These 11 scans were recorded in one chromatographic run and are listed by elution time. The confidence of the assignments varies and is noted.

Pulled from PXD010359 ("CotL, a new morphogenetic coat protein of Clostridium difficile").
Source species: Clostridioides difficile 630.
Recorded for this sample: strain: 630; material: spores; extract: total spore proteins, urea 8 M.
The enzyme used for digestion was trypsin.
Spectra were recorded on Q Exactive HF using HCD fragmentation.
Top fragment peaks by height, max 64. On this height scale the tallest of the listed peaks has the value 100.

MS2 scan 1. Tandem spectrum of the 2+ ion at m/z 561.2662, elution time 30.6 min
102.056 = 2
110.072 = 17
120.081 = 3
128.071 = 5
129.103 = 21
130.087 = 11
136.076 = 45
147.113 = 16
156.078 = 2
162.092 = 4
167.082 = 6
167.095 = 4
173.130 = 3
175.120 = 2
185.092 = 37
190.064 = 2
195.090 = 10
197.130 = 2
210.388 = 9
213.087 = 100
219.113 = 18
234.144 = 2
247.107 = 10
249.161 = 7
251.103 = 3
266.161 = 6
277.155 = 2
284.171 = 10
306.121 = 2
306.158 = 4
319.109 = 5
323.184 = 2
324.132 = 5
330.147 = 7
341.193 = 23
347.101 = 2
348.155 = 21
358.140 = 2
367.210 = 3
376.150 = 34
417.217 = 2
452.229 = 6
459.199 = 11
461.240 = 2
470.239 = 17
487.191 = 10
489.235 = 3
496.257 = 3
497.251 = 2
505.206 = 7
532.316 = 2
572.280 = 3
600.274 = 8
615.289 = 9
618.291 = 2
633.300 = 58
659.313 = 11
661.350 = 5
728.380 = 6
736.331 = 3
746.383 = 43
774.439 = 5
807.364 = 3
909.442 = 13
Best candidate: [Delta:H(2)C(2)]-EGYIYEGHK (90%)
Marked peaks:
102.056 = 2 (imm E)
110.072 = 17 (imm H)
120.081 = 3 (unknown)
128.071 = 5 (a1)
129.103 = 21 (y1-18)
130.087 = 11 (y1-17)
136.076 = 45 (imm Y)
147.113 = 16 (y1)
156.078 = 2 (unknown)
162.092 = 4 (unknown)
167.082 = 6 (unknown)
167.095 = 4 (unknown)
173.130 = 3 (unknown)
175.120 = 2 (unknown)
185.092 = 37 (a2)
190.064 = 2 (unknown)
195.090 = 10 (unknown)
197.130 = 2 (unknown)
210.388 = 9 (unknown)
213.087 = 100 (b2)
219.113 = 18 (unknown)
234.144 = 2 (unknown)
247.107 = 10 (unknown)
249.161 = 7 (int(YI-28))
251.103 = 3 (unknown)
266.161 = 6 (y2-18)
277.155 = 2 (int(YI))
284.171 = 10 (y2)
306.121 = 2 (int(EGH-18))
306.158 = 4 (unknown)
319.109 = 5 (unknown)
323.184 = 2 (y3-18)
324.132 = 5 (int(EGH))
330.147 = 7 (unknown)
341.193 = 23 (y3)
347.101 = 2 (unknown)
348.155 = 21 (a3)
358.140 = 2 (b3-18)
367.210 = 3 (unknown)
376.150 = 34 (b3)
417.217 = 2 (unknown)
452.229 = 6 (y4-18)
459.199 = 11 (unknown)
461.240 = 2 (a4)
470.239 = 17 (y4)
487.191 = 10 (int(YEGH))
489.235 = 3 (b4)
496.257 = 3 (unknown)
497.251 = 2 (unknown)
505.206 = 7 (unknown)
532.316 = 2 (unknown)
572.280 = 3 (unknown)
600.274 = 8 (unknown)
615.289 = 9 (y5-18)
618.291 = 2 (unknown)
633.300 = 58 (y5)
659.313 = 11 (unknown)
661.350 = 5 (unknown)
728.380 = 6 (y6-18)
736.331 = 3 (unknown)
746.383 = 43 (y6)
774.439 = 5 (unknown)
807.364 = 3 (unknown)
909.442 = 13 (y7)

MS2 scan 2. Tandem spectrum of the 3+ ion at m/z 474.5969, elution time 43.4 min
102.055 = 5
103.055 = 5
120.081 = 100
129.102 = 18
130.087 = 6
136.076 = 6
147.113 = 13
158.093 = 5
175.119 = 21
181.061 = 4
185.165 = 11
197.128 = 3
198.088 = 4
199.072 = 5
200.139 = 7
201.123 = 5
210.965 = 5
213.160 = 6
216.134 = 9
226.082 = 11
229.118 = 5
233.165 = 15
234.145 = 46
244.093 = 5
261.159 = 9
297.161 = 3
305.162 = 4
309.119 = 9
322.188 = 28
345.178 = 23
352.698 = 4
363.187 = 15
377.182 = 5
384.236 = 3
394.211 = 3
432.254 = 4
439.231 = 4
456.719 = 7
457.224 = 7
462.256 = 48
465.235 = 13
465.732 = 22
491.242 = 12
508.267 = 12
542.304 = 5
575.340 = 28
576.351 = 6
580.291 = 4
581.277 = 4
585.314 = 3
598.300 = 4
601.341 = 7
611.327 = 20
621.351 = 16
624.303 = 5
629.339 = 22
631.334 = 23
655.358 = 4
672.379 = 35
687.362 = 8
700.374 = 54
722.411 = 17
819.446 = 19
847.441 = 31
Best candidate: [Carbamidomethyl]-GLRGTSAFIVESK (70%)
Marked peaks:
102.055 = 5 (imm E)
103.055 = 5 (unknown)
120.081 = 100 (imm F)
129.102 = 18 (y1-18)
130.087 = 6 (y1-17)
136.076 = 6 (unknown)
147.113 = 13 (y1)
158.093 = 5 (unknown)
175.119 = 21 (unknown)
181.061 = 4 (unknown)
185.165 = 11 (int(IV-28))
197.128 = 3 (unknown)
198.088 = 4 (unknown)
199.072 = 5 (unknown)
200.139 = 7 (a2)
201.123 = 5 (int(VE-28))
210.965 = 5 (unknown)
213.160 = 6 (int(IV))
216.134 = 9 (y2-18)
226.082 = 11 (unknown)
229.118 = 5 (int(VE))
233.165 = 15 (int(FI-28))
234.145 = 46 (y2)
244.093 = 5 (unknown)
261.159 = 9 (int(FI))
297.161 = 3 (unknown)
305.162 = 4 (unknown)
309.119 = 9 (unknown)
322.188 = 28 (unknown)
345.178 = 23 (y3-18)
352.698 = 4 (unknown)
363.187 = 15 (y3)
377.182 = 5 (unknown)
384.236 = 3 (b3)
394.211 = 3 (unknown)
432.254 = 4 (unknown)
439.231 = 4 (unknown)
456.719 = 7 (unknown)
457.224 = 7 (unknown)
462.256 = 48 (y4)
465.235 = 13 (unknown)
465.732 = 22 (unknown)
491.242 = 12 (unknown)
508.267 = 12 (unknown)
542.304 = 5 (b5)
575.340 = 28 (y5)
576.351 = 6 (unknown)
580.291 = 4 (unknown)
581.277 = 4 (unknown)
585.314 = 3 (unknown)
598.300 = 4 (unknown)
601.341 = 7 (a6)
611.327 = 20 (b6-18)
621.351 = 16 (unknown)
624.303 = 5 (unknown)
629.339 = 22 (b6)
631.334 = 23 (unknown)
655.358 = 4 (unknown)
672.379 = 35 (a7)
687.362 = 8 (unknown)
700.374 = 54 (b7)
722.411 = 17 (y6)
819.446 = 19 (a8)
847.441 = 31 (b8)

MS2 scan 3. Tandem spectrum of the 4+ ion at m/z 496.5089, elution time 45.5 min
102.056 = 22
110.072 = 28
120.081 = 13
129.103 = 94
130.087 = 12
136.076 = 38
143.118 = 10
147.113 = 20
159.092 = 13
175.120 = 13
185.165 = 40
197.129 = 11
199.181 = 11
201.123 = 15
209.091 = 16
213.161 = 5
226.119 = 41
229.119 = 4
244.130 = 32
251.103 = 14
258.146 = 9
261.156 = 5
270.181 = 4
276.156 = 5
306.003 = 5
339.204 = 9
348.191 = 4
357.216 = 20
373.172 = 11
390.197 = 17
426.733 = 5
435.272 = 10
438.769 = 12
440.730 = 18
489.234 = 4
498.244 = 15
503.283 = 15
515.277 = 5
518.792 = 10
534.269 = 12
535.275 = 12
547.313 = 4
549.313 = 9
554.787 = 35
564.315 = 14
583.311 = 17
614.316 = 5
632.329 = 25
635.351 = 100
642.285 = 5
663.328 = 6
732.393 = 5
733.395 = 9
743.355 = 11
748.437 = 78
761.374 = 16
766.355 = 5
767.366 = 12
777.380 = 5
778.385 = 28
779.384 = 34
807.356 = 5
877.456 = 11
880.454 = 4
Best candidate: HKEDKEIIDIEEINEK with an M+1 precursor (99%)
Marked peaks:
102.056 = 22 (imm E)
110.072 = 28 (imm H)
120.081 = 13 (unknown)
129.103 = 94 (y1-18)
130.087 = 12 (y1-17)
136.076 = 38 (unknown)
143.118 = 10 (unknown)
147.113 = 20 (y1)
159.092 = 13 (unknown)
175.120 = 13 (unknown)
185.165 = 40 (unknown)
197.129 = 11 (unknown)
199.181 = 11 (unknown)
201.123 = 15 (unknown)
209.091 = 16 (unknown)
213.161 = 5 (unknown)
226.119 = 41 (unknown)
229.119 = 4 (unknown)
244.130 = 32 (unknown)
251.103 = 14 (unknown)
258.146 = 9 (y2-18)
261.156 = 5 (unknown)
270.181 = 4 (unknown)
276.156 = 5 (y2)
306.003 = 5 (unknown)
339.204 = 9 (unknown)
348.191 = 4 (unknown)
357.216 = 20 (unknown)
373.172 = 11 (y3-17)
390.197 = 17 (y3)
426.733 = 5 (unknown)
435.272 = 10 (unknown)
438.769 = 12 (unknown)
440.730 = 18 (b7^2+)
489.234 = 4 (unknown)
498.244 = 15 (unknown)
503.283 = 15 (y4)
515.277 = 5 (unknown)
518.792 = 10 (unknown)
534.269 = 12 (unknown)
535.275 = 12 (unknown)
547.313 = 4 (unknown)
549.313 = 9 (unknown)
554.787 = 35 (b9^2+)
564.315 = 14 (unknown)
583.311 = 17 (unknown)
614.316 = 5 (y5-18)
632.329 = 25 (y5)
635.351 = 100 (unknown)
642.285 = 5 (unknown)
663.328 = 6 (unknown)
732.393 = 5 (unknown)
733.395 = 9 (unknown)
743.355 = 11 (y6-18)
748.437 = 78 (unknown)
761.374 = 16 (y6)
766.355 = 5 (unknown)
767.366 = 12 (b6)
777.380 = 5 (unknown)
778.385 = 28 (unknown)
779.384 = 34 (unknown)
807.356 = 5 (unknown)
877.456 = 11 (unknown)
880.454 = 4 (b7)

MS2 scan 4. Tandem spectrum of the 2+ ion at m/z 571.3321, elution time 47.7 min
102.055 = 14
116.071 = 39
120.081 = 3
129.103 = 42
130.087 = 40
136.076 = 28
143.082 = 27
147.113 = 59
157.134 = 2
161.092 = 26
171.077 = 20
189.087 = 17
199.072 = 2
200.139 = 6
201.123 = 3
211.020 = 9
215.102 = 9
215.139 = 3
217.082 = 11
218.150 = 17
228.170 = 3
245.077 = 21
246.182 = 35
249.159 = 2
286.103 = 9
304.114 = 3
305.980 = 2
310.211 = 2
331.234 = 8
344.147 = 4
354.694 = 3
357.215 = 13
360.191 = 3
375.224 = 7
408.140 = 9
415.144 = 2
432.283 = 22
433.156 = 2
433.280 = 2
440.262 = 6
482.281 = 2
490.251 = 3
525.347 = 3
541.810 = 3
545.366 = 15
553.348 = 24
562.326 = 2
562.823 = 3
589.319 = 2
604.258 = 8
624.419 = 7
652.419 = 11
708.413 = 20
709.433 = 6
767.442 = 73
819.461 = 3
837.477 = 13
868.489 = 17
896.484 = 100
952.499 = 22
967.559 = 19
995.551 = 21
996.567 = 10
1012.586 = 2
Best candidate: [Delta:H(2)C(2)]-RGSLIVDEVK (40%)
Marked peaks:
102.055 = 14 (imm E)
116.071 = 39 (unknown)
120.081 = 3 (unknown)
129.103 = 42 (y1-18)
130.087 = 40 (y1-17)
136.076 = 28 (unknown)
143.082 = 27 (unknown)
147.113 = 59 (y1)
157.134 = 2 (unknown)
161.092 = 26 (unknown)
171.077 = 20 (unknown)
189.087 = 17 (unknown)
199.072 = 2 (unknown)
200.139 = 6 (unknown)
201.123 = 3 (int(SL))
211.020 = 9 (unknown)
215.102 = 9 (int(VD))
215.139 = 3 (unknown)
217.082 = 11 (int(DE-28))
218.150 = 17 (unknown)
228.170 = 3 (y2-18)
245.077 = 21 (int(DE))
246.182 = 35 (y2)
249.159 = 2 (unknown)
286.103 = 9 (unknown)
304.114 = 3 (unknown)
305.980 = 2 (unknown)
310.211 = 2 (unknown)
331.234 = 8 (unknown)
344.147 = 4 (int(VDE))
354.694 = 3 (unknown)
357.215 = 13 (y3-18)
360.191 = 3 (unknown)
375.224 = 7 (y3)
408.140 = 9 (unknown)
415.144 = 2 (unknown)
432.283 = 22 (unknown)
433.156 = 2 (unknown)
433.280 = 2 (unknown)
440.262 = 6 (b4)
482.281 = 2 (unknown)
490.251 = 3 (y4)
525.347 = 3 (unknown)
541.810 = 3 (unknown)
545.366 = 15 (unknown)
553.348 = 24 (b5)
562.326 = 2 (prec-18^2+)
562.823 = 3 (prec-17^2+)
589.319 = 2 (y5)
604.258 = 8 (unknown)
624.419 = 7 (a6)
652.419 = 11 (b6)
708.413 = 20 (unknown)
709.433 = 6 (unknown)
767.442 = 73 (b7)
819.461 = 3 (unknown)
837.477 = 13 (unknown)
868.489 = 17 (a8)
896.484 = 100 (b8)
952.499 = 22 (unknown)
967.559 = 19 (a9)
995.551 = 21 (b9)
996.567 = 10 (unknown)
1012.586 = 2 (unknown)

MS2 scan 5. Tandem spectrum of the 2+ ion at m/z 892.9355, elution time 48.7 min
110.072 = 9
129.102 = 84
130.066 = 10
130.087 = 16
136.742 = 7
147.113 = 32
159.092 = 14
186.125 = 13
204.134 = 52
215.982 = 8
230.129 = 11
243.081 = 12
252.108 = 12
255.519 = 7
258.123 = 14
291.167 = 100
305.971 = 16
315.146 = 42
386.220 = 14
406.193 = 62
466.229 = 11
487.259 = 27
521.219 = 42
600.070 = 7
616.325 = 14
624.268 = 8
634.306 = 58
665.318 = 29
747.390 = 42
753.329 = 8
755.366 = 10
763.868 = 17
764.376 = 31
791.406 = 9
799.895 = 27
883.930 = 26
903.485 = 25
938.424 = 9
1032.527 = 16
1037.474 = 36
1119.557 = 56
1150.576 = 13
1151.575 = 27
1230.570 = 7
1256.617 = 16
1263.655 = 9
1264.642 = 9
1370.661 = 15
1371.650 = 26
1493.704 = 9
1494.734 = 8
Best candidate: WAGVNHSEGVILDDSGK with an M+1 precursor (99%)
Marked peaks:
110.072 = 9 (imm H)
129.102 = 84 (y1-18)
130.066 = 10 (unknown)
130.087 = 16 (y1-17)
136.742 = 7 (unknown)
147.113 = 32 (y1)
159.092 = 14 (imm W)
186.125 = 13 (y2-18)
204.134 = 52 (y2)
215.982 = 8 (unknown)
230.129 = 11 (a2)
243.081 = 12 (unknown)
252.108 = 12 (int(NH))
255.519 = 7 (unknown)
258.123 = 14 (b2)
291.167 = 100 (y3)
305.971 = 16 (unknown)
315.146 = 42 (b3)
386.220 = 14 (unknown)
406.193 = 62 (y4)
466.229 = 11 (unknown)
487.259 = 27 (unknown)
521.219 = 42 (y5)
600.070 = 7 (unknown)
616.325 = 14 (unknown)
624.268 = 8 (unknown)
634.306 = 58 (y6)
665.318 = 29 (b6)
747.390 = 42 (y7)
753.329 = 8 (unknown)
755.366 = 10 (y15-17^2+)
763.868 = 17 (y15^2+)
764.376 = 31 (y15^2+ M+1)
791.406 = 9 (unknown)
799.895 = 27 (unknown)
883.930 = 26 (prec-17^2+)
903.485 = 25 (y9)
938.424 = 9 (b9)
1032.527 = 16 (y10)
1037.474 = 36 (b10)
1119.557 = 56 (y11)
1150.576 = 13 (b11)
1151.575 = 27 (b11 M+1)
1230.570 = 7 (unknown)
1256.617 = 16 (y12)
1263.655 = 9 (b12)
1264.642 = 9 (unknown)
1370.661 = 15 (y13)
1371.650 = 26 (unknown)
1493.704 = 9 (b14)
1494.734 = 8 (unknown)

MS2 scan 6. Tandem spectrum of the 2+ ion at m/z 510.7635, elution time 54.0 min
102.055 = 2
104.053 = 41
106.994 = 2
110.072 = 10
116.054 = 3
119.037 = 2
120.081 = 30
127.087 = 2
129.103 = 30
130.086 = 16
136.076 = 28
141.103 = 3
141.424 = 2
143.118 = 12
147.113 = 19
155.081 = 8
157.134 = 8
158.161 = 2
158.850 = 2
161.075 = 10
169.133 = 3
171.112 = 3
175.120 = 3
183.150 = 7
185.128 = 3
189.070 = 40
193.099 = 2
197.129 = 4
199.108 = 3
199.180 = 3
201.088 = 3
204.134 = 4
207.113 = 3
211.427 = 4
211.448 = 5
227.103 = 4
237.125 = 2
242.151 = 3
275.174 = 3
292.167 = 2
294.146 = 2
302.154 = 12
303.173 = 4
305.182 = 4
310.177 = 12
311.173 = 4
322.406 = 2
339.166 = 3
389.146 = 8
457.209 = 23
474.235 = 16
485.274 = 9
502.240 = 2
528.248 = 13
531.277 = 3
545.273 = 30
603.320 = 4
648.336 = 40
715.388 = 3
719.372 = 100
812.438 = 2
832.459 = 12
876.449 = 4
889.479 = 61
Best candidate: MGIAYD[Dehydrated]QIK (85%)
Marked peaks:
102.055 = 2 (unknown)
104.053 = 41 (imm M)
106.994 = 2 (unknown)
110.072 = 10 (unknown)
116.054 = 3 (unknown)
119.037 = 2 (unknown)
120.081 = 30 (unknown)
127.087 = 2 (unknown)
129.103 = 30 (y1-18)
130.086 = 16 (y1-17)
136.076 = 28 (imm Y)
141.103 = 3 (unknown)
141.424 = 2 (unknown)
143.118 = 12 (int(GI-28))
147.113 = 19 (y1)
155.081 = 8 (unknown)
157.134 = 8 (int(IA-28))
158.161 = 2 (unknown)
158.850 = 2 (unknown)
161.075 = 10 (a2)
169.133 = 3 (unknown)
171.112 = 3 (int(GI))
175.120 = 3 (unknown)
183.150 = 7 (unknown)
185.128 = 3 (int(IA))
189.070 = 40 (b2)
193.099 = 2 (unknown)
197.129 = 4 (unknown)
199.108 = 3 (unknown)
199.180 = 3 (unknown)
201.088 = 3 (unknown)
204.134 = 4 (unknown)
207.113 = 3 (unknown)
211.427 = 4 (unknown)
211.448 = 5 (unknown)
227.103 = 4 (unknown)
237.125 = 2 (unknown)
242.151 = 3 (int(QI))
275.174 = 3 (unknown)
292.167 = 2 (unknown)
294.146 = 2 (unknown)
302.154 = 12 (b3)
303.173 = 4 (unknown)
305.182 = 4 (unknown)
310.177 = 12 (unknown)
311.173 = 4 (unknown)
322.406 = 2 (unknown)
339.166 = 3 (int(D[Dehydrated]QI))
389.146 = 8 (int(YD[Dehydrated]Q))
457.209 = 23 (unknown)
474.235 = 16 (unknown)
485.274 = 9 (y4)
502.240 = 2 (unknown)
528.248 = 13 (unknown)
531.277 = 3 (unknown)
545.273 = 30 (unknown)
603.320 = 4 (unknown)
648.336 = 40 (y5)
715.388 = 3 (unknown)
719.372 = 100 (y6)
812.438 = 2 (unknown)
832.459 = 12 (y7)
876.449 = 4 (unknown)
889.479 = 61 (y8)

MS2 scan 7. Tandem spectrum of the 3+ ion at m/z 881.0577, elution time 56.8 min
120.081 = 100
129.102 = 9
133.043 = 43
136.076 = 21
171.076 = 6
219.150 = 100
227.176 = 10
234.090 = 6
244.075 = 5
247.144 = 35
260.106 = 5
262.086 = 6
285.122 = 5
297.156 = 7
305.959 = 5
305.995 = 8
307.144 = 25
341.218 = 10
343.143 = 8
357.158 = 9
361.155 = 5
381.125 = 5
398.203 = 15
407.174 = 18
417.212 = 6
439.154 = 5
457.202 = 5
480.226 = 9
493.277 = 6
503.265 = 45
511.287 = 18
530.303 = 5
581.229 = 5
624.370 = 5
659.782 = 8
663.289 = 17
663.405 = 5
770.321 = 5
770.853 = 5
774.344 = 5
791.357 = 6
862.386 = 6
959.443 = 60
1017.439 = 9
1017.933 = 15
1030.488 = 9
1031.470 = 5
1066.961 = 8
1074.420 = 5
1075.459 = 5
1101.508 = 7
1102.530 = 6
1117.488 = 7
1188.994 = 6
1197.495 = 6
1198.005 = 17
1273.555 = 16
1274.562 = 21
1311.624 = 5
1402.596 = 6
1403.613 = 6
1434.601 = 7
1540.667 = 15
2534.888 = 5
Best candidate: FVC[Carbamidomethyl]TVC[Carbamidomethyl]GYIHEGDAAPAQC[Carbamidomethyl]PVC[Carbamidomethyl]K with an M+2 precursor (99%)
Marked peaks:
120.081 = 100 (imm F)
129.102 = 9 (y1-18)
133.043 = 43 (imm C(cam))
136.076 = 21 (imm Y)
171.076 = 6 (unknown)
219.150 = 100 (a2)
227.176 = 10 (unknown)
234.090 = 6 (int(C[Carbamidomethyl]T-28))
244.075 = 5 (int(C[Carbamidomethyl]T-18))
247.144 = 35 (b2)
260.106 = 5 (int(VC[Carbamidomethyl]))
262.086 = 6 (int(C[Carbamidomethyl]T))
285.122 = 5 (unknown)
297.156 = 7 (int(PAQ))
305.959 = 5 (unknown)
305.995 = 8 (unknown)
307.144 = 25 (y2)
341.218 = 10 (unknown)
343.143 = 8 (int(VC[Carbamidomethyl]T-18))
357.158 = 9 (int(C[Carbamidomethyl]PV))
361.155 = 5 (int(VC[Carbamidomethyl]T))
381.125 = 5 (int(C[Carbamidomethyl]GY))
398.203 = 15 (unknown)
407.174 = 18 (b3)
417.212 = 6 (unknown)
439.154 = 5 (int(HEGD))
457.202 = 5 (unknown)
480.226 = 9 (y8^2+)
493.277 = 6 (unknown)
503.265 = 45 (y4)
511.287 = 18 (unknown)
530.303 = 5 (unknown)
581.229 = 5 (unknown)
624.370 = 5 (unknown)
659.782 = 8 (unknown)
663.289 = 17 (y5)
663.405 = 5 (unknown)
770.321 = 5 (unknown)
770.853 = 5 (unknown)
774.344 = 5 (unknown)
791.357 = 6 (y6)
862.386 = 6 (y7)
959.443 = 60 (y8)
1017.439 = 9 (unknown)
1017.933 = 15 (unknown)
1030.488 = 9 (y9)
1031.470 = 5 (unknown)
1066.961 = 8 (unknown)
1074.420 = 5 (unknown)
1075.459 = 5 (unknown)
1101.508 = 7 (y10)
1102.530 = 6 (unknown)
1117.488 = 7 (b20^2+)
1188.994 = 6 (unknown)
1197.495 = 6 (unknown)
1198.005 = 17 (unknown)
1273.555 = 16 (y12)
1274.562 = 21 (y12 M+1)
1311.624 = 5 (unknown)
1402.596 = 6 (y13)
1403.613 = 6 (unknown)
1434.601 = 7 (unknown)
1540.667 = 15 (unknown)
2534.888 = 5 (unknown)

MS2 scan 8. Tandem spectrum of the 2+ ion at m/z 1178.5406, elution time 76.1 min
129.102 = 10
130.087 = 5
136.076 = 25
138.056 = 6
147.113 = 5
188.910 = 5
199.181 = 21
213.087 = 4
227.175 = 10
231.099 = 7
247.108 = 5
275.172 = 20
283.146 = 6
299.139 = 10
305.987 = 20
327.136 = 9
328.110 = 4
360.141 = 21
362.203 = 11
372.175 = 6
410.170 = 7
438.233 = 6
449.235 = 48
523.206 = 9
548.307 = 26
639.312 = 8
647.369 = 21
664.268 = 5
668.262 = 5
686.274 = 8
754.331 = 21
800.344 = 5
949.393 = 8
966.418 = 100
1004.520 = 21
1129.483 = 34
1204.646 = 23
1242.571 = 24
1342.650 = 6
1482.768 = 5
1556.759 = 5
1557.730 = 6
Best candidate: YYTEEISQVLYPDDSNYAGK with an M+1 precursor (98%)
Marked peaks:
129.102 = 10 (y1-18)
130.087 = 5 (y1-17)
136.076 = 25 (imm Y)
138.056 = 6 (unknown)
147.113 = 5 (y1)
188.910 = 5 (unknown)
199.181 = 21 (unknown)
213.087 = 4 (int(PD))
227.175 = 10 (unknown)
231.099 = 7 (int(TE))
247.108 = 5 (unknown)
275.172 = 20 (y3)
283.146 = 6 (unknown)
299.139 = 10 (a2)
305.987 = 20 (unknown)
327.136 = 9 (b2)
328.110 = 4 (unknown)
360.141 = 21 (int(TEE))
362.203 = 11 (unknown)
372.175 = 6 (int(EEI))
410.170 = 7 (b3-18)
438.233 = 6 (y4)
449.235 = 48 (unknown)
523.206 = 9 (int(YTEE))
548.307 = 26 (unknown)
639.312 = 8 (y6)
647.369 = 21 (unknown)
664.268 = 5 (unknown)
668.262 = 5 (b5-18)
686.274 = 8 (b5)
754.331 = 21 (y7)
800.344 = 5 (unknown)
949.393 = 8 (y9-17)
966.418 = 100 (y9)
1004.520 = 21 (unknown)
1129.483 = 34 (y10)
1204.646 = 23 (unknown)
1242.571 = 24 (y11)
1342.650 = 6 (unknown)
1482.768 = 5 (unknown)
1556.759 = 5 (unknown)
1557.730 = 6 (unknown)

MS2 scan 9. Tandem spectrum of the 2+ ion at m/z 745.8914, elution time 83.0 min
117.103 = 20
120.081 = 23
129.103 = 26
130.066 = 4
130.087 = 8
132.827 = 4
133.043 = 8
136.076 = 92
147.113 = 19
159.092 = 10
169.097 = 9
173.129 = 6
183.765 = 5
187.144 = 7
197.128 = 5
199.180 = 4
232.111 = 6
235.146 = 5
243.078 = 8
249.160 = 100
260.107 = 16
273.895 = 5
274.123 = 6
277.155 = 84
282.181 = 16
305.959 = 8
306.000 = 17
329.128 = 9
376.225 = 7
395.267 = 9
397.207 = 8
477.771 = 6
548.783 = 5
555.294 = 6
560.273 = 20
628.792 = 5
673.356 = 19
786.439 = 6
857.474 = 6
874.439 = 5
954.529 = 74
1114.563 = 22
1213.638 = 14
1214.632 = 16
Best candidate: LYVC[Carbamidomethyl]PAILYSYK with an M+1 precursor (99%)
Marked peaks:
117.103 = 20 (unknown)
120.081 = 23 (unknown)
129.103 = 26 (y1-18)
130.066 = 4 (unknown)
130.087 = 8 (y1-17)
132.827 = 4 (unknown)
133.043 = 8 (imm C(cam))
136.076 = 92 (imm Y)
147.113 = 19 (y1)
159.092 = 10 (unknown)
169.097 = 9 (int(PA))
173.129 = 6 (unknown)
183.765 = 5 (unknown)
187.144 = 7 (unknown)
197.128 = 5 (unknown)
199.180 = 4 (unknown)
232.111 = 6 (int(VC[Carbamidomethyl]-28))
235.146 = 5 (unknown)
243.078 = 8 (unknown)
249.160 = 100 (a2)
260.107 = 16 (int(VC[Carbamidomethyl]))
273.895 = 5 (unknown)
274.123 = 6 (unknown)
277.155 = 84 (b2)
282.181 = 16 (int(PAI))
305.959 = 8 (unknown)
306.000 = 17 (unknown)
329.128 = 9 (int(C[Carbamidomethyl]PA))
376.225 = 7 (b3)
395.267 = 9 (int(PAIL))
397.207 = 8 (y3)
477.771 = 6 (y8^2+)
548.783 = 5 (y9-18^2+)
555.294 = 6 (unknown)
560.273 = 20 (y4)
628.792 = 5 (unknown)
673.356 = 19 (y5)
786.439 = 6 (y6)
857.474 = 6 (y7)
874.439 = 5 (unknown)
954.529 = 74 (y8)
1114.563 = 22 (y9)
1213.638 = 14 (y10)
1214.632 = 16 (y10 M+1)

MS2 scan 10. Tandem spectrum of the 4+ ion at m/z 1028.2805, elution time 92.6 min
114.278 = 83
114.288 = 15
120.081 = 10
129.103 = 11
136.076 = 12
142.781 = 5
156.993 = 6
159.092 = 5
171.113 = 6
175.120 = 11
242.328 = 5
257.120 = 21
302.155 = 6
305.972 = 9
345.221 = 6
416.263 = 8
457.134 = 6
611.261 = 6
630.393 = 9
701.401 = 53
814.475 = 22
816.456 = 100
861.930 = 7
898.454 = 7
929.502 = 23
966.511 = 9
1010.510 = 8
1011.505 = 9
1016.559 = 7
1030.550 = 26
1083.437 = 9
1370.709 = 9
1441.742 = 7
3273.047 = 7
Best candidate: SNSGTC[Carbamidomethyl]INQTPIINKGDQIIKGDVIADGPATDLGEVALGR with an M+2 precursor (45%)
Marked peaks:
114.278 = 83 (unknown)
114.288 = 15 (unknown)
120.081 = 10 (unknown)
129.103 = 11 (unknown)
136.076 = 12 (unknown)
142.781 = 5 (unknown)
156.993 = 6 (unknown)
159.092 = 5 (unknown)
171.113 = 6 (unknown)
175.120 = 11 (y1)
242.328 = 5 (unknown)
257.120 = 21 (unknown)
302.155 = 6 (unknown)
305.972 = 9 (unknown)
345.221 = 6 (y3)
416.263 = 8 (y4)
457.134 = 6 (unknown)
611.261 = 6 (unknown)
630.393 = 9 (unknown)
701.401 = 53 (y7)
814.475 = 22 (y8)
816.456 = 100 (unknown)
861.930 = 7 (unknown)
898.454 = 7 (unknown)
929.502 = 23 (y9)
966.511 = 9 (unknown)
1010.510 = 8 (unknown)
1011.505 = 9 (unknown)
1016.559 = 7 (unknown)
1030.550 = 26 (y10)
1083.437 = 9 (unknown)
1370.709 = 9 (y14)
1441.742 = 7 (y15)
3273.047 = 7 (unknown)

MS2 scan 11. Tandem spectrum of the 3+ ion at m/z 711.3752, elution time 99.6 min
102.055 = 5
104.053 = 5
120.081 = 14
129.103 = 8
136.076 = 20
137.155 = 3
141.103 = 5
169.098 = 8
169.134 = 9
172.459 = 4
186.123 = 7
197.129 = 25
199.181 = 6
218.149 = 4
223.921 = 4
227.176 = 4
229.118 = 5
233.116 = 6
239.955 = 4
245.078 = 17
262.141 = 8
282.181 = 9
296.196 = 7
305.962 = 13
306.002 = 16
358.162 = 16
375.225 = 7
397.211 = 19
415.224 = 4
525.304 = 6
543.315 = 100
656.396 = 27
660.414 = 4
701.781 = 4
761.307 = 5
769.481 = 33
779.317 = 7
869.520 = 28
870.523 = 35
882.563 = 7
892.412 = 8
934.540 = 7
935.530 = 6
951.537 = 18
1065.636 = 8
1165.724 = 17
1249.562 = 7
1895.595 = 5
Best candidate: EKDENYILDEILIPALDK with an M+1 precursor (90%)
Marked peaks:
102.055 = 5 (a1)
104.053 = 5 (unknown)
120.081 = 14 (unknown)
129.103 = 8 (y1-18)
136.076 = 20 (imm Y)
137.155 = 3 (unknown)
141.103 = 5 (int(PA-28))
169.098 = 8 (int(PA))
169.134 = 9 (unknown)
172.459 = 4 (unknown)
186.123 = 7 (unknown)
197.129 = 25 (unknown)
199.181 = 6 (int(IL-28))
218.149 = 4 (unknown)
223.921 = 4 (unknown)
227.176 = 4 (int(IL))
229.118 = 5 (int(LD))
233.116 = 6 (unknown)
239.955 = 4 (unknown)
245.078 = 17 (int(DE))
262.141 = 8 (y2)
282.181 = 9 (int(IPA))
296.196 = 7 (unknown)
305.962 = 13 (unknown)
306.002 = 16 (unknown)
358.162 = 16 (int(LDE))
375.225 = 7 (y3)
397.211 = 19 (int(PALD))
415.224 = 4 (unknown)
525.304 = 6 (y5-18)
543.315 = 100 (y5)
656.396 = 27 (y6)
660.414 = 4 (unknown)
701.781 = 4 (unknown)
761.307 = 5 (b6-18)
769.481 = 33 (y7)
779.317 = 7 (b6)
869.520 = 28 (unknown)
870.523 = 35 (unknown)
882.563 = 7 (y8)
892.412 = 8 (b7)
934.540 = 7 (unknown)
935.530 = 6 (unknown)
951.537 = 18 (unknown)
1065.636 = 8 (unknown)
1165.724 = 17 (unknown)
1249.562 = 7 (b10)
1895.595 = 5 (unknown)